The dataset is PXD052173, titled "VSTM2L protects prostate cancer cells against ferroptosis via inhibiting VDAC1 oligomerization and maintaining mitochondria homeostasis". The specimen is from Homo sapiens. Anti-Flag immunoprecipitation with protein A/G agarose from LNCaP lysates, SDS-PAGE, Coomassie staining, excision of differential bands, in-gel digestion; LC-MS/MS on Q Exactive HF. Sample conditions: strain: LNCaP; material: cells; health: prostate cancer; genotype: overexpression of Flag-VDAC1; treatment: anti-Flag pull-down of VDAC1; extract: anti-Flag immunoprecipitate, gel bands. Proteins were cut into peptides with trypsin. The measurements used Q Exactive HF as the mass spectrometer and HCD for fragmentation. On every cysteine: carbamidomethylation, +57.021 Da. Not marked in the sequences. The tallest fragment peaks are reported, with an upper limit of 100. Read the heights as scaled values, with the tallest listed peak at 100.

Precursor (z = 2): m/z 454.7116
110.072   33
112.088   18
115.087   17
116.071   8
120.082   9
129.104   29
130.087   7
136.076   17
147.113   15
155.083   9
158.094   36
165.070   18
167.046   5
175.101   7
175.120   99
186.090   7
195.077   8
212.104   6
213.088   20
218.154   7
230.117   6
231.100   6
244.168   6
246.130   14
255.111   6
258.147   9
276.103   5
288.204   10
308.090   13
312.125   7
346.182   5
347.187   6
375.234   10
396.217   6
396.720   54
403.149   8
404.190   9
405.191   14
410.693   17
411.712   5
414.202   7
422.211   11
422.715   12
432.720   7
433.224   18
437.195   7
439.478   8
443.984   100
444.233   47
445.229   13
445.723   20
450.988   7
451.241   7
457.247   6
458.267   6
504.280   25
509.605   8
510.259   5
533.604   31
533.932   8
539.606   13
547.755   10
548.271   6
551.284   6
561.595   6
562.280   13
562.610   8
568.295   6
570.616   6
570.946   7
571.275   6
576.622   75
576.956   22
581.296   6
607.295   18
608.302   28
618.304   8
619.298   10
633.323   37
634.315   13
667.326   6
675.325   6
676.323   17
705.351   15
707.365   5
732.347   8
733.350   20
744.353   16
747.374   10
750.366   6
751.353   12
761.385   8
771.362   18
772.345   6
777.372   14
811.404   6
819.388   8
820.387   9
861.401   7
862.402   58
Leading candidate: M(ox)QEESLR - confident, 99%
Modifications: oxidation on M1
Calculated mass: 907.4069 Da
Matched intensity: 19%
Cleavages seen: 6 of 6
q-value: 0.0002
Protein match: SLAIN motif-containing protein 2 (SLAIN2, Q9P270)
Protein positions: 284-290
Species: Homo sapiens
Stretches of unproven order: none
Matched peaks:
* 175.120 = y1
* 633.323 = y5
* 158.094 = y1-NH3
* 504.280 = y4
* 112.088 = imm. R-NH3
* 744.353 = y6-NH3
* 422.715 = parent-CH4SO^2+
* 375.234 = y3
* 288.204 = y2
* 761.385 = y6
* 212.104 = b2-CH4SO
* 276.103 = b2